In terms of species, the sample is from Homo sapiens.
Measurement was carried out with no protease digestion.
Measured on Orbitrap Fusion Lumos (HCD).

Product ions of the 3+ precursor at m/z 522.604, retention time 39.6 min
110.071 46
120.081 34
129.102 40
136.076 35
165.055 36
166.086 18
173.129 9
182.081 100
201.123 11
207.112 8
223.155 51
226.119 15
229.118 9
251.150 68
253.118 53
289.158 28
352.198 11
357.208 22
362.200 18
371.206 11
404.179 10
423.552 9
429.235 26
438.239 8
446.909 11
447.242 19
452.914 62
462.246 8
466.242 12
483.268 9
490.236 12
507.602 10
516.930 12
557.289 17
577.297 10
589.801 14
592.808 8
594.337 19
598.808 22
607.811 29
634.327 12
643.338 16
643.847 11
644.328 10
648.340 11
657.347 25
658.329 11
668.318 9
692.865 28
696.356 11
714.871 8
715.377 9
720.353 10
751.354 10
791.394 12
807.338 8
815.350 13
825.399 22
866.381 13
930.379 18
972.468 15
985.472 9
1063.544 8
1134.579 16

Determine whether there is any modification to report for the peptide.
No, there is none to report.

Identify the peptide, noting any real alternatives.
HLTNKFEDKTVAY (prob. 0.99)

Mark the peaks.
y1+	182.081
y2+	253.118
y6+	696.356
y7+	825.399
y8+	972.468
y11++	658.329
y12++	714.871
b2+	251.150
b3+	352.198
b4+	466.242
b5+	594.337
b6++	371.206
b8+	985.472
b9++	557.289
b10++	607.811
b11++	657.347
b12++	692.865
b5-NH3++	289.158
b6-H2O++	362.200
b10-H2O++	598.808
b11-H2O++	648.340
a2+	223.155
parent-NH3+++	516.930
internal-TV-CO	173.129
internal-TV	201.123
Imm-H	110.071
Imm-F	120.081
Imm-Y	136.076
y12++ isotope	715.377

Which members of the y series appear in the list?
y1, y2, y6, y7, y8, y11 and y12.

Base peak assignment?
That's y1+ at m/z 182.081, in other words the last residue (Y), charge 1+.